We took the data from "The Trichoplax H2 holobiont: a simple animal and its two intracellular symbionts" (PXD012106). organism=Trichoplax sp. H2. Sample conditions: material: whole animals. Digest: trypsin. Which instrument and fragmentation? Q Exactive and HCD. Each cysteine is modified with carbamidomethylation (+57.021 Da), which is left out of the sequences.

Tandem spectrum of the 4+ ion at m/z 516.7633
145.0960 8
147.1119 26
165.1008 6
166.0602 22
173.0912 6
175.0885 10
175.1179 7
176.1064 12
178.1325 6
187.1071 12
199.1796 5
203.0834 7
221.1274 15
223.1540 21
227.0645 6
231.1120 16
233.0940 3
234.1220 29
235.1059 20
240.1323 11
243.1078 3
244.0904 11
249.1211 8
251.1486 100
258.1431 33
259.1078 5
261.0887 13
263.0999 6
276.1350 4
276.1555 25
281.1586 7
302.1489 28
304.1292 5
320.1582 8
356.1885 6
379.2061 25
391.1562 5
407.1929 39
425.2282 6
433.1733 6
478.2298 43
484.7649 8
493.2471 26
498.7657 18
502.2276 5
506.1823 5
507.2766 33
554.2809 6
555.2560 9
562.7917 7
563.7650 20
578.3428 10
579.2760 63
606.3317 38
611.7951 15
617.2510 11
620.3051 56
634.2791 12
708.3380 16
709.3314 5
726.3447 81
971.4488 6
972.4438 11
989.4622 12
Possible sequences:
1. LHQNIKDFQDVFTAMEK, probability 99%
Formula: C92H142N24O28S
Monoisotopic mass: 2063.0146 Da
Precursor error: +4.6 ppm
Backbone bonds with an ion: 14 of 16
Order not fixed by the main ion series: L1-H2, K6-D7
Assigned peaks:
145.0960 8 internal-TA-CO
147.1119 26 y1
165.1008 6 ?
166.0602 22 ?
173.0912 6 internal-TA
175.0885 10 internal-AM-CO
175.1179 7 ?
176.1064 12 ?
178.1325 6 ?
187.1071 12 ?
199.1796 5 ?
203.0834 7 internal-AM
221.1274 15 internal-FT-CO
223.1540 21 a2
227.0645 6 ?
231.1120 16 internal-FT-H2O
233.0940 3 internal-ME-CO
234.1220 29 ?
235.1059 20 internal-DF-CO
240.1323 11 ?
243.1078 3 internal-QN
244.0904 11 internal-QD
249.1211 8 internal-FT
251.1486 100 b2
258.1431 33 y2-H2O
259.1078 5 ?
261.0887 13 internal-ME
263.0999 6 internal-DF
276.1350 4 ?
276.1555 25 y2
281.1586 7 ?
302.1489 28 internal-FTA-H2O
304.1292 5 internal-TAM
320.1582 8 internal-FTA
356.1885 6 internal-QNI
379.2061 25 b3
391.1562 5 internal-DFQ
407.1929 39 y3
425.2282 6 b7++
433.1733 6 internal-TAME
478.2298 43 y4
484.7649 8 ?
493.2471 26 b4
498.7657 18 b8++
502.2276 5 ?
506.1823 5 internal-DFQD
507.2766 33 ?
554.2809 6 b9-NH3++
555.2560 9 ?
562.7917 7 b9++
563.7650 20 ?
578.3428 10 ?
579.2760 63 y5
606.3317 38 b5
611.7951 15 b10-NH3++
617.2510 11 ?
620.3051 56 b10++
634.2791 12 ?
708.3380 16 y6-H2O
709.3314 5 ?
726.3447 81 y6
971.4488 6 ?
972.4438 11 ?
989.4622 12 ?